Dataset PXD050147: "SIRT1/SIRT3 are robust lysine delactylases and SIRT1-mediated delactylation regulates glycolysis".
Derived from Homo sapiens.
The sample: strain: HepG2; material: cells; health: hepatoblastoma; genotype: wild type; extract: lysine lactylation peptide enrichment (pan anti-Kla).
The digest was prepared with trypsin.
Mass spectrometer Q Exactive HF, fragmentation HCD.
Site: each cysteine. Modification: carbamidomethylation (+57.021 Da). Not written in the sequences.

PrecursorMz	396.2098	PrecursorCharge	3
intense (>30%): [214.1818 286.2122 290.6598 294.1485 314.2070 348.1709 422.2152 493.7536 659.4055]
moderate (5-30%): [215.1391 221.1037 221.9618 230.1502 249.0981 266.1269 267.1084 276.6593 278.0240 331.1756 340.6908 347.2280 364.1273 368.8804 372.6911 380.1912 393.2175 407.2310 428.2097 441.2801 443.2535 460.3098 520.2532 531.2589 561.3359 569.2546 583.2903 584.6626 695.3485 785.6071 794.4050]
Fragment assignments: 230.1502 = y2-CH4SO+, 286.2122 = a2+, 290.6598 = b4++, 294.1485 = y2+, 314.2070 = b2+, 340.6908 = y6-CH4SO++, 348.1709 = b5++, 372.6911 = y6++, 380.1912 = int. IEH, 393.2175 = y3+, 428.2097 = y7-H2O++, 443.2535 = b3+, 493.7536 = y8++, 695.3485 = b5+, 794.4050 = b6+
Peptide call: K[+72.0211]IEHDVVM[+15.9949]K, probability 0.90
Theoretical neutral mass: 1185.6064 Da
Bonds covered: 7 of 8
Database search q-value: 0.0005
Precursor neutral mass: 1185.608 Da
Residues the ladder does not order: M8-K9